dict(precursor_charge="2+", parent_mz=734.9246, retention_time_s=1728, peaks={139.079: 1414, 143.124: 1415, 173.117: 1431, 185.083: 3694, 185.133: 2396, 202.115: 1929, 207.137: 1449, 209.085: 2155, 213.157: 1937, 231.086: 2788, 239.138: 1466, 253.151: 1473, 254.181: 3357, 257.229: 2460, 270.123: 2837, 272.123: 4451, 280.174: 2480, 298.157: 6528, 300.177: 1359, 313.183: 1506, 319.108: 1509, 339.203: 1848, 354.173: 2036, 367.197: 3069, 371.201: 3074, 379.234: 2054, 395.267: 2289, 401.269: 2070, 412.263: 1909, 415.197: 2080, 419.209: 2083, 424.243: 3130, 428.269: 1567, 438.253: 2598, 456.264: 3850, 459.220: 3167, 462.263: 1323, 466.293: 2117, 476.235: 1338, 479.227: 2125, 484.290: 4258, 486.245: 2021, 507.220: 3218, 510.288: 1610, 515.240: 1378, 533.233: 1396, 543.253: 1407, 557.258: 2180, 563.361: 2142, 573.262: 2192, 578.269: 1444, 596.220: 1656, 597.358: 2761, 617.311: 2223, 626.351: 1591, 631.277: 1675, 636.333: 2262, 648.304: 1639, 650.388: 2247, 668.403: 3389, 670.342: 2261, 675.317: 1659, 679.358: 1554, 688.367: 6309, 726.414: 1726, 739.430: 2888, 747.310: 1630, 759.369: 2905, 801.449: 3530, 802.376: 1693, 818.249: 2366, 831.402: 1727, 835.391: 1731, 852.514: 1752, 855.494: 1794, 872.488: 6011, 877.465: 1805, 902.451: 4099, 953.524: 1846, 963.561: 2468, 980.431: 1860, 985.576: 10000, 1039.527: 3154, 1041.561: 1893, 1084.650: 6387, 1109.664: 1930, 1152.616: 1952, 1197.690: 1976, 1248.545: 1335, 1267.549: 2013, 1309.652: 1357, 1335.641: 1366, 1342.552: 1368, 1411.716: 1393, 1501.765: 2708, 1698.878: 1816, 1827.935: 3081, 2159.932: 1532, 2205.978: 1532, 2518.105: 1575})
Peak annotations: 985.576 is y10, 1084.650 is y11, 688.367 is y7, 872.488 is y9, 272.123 is b3, 484.290 is y10-H2O 2+, 801.449 is y8, 668.403 is b7, 367.197 is b4-H2O, 597.358 is b6, 670.342 is y7-H2O, 650.388 is b7-H2O, 852.514 is b9, 726.414 is p-NH3 2+
Match: SPSIVIALAGNKADL
P(correct): 99%
PTMs: none | Elemental formula: C65H113N17O21 | Intensity explained: 24% | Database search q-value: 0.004 | Source protein: Ras-related protein Rab-5B (RAB5B, P61020) | Observed mass: 1467.835 Da

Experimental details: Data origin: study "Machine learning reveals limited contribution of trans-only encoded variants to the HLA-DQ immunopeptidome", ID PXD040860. Organism of origin: Homo sapiens. Conditions of this sample: run type: fraction series; strain: IHW09013; material: HLA-homozygous B lymphoblastoid cells; medium: RPMI with 15% fetal bovine serum and sodium pyruvate; extract: HLA-DQ-bound peptides (SPVL3 antibody affinity eluate); fraction: RP-HPLC fraction 23. The experiment did not involve protease digestion of the sample. Acquisition was done on TripleTOF 5600.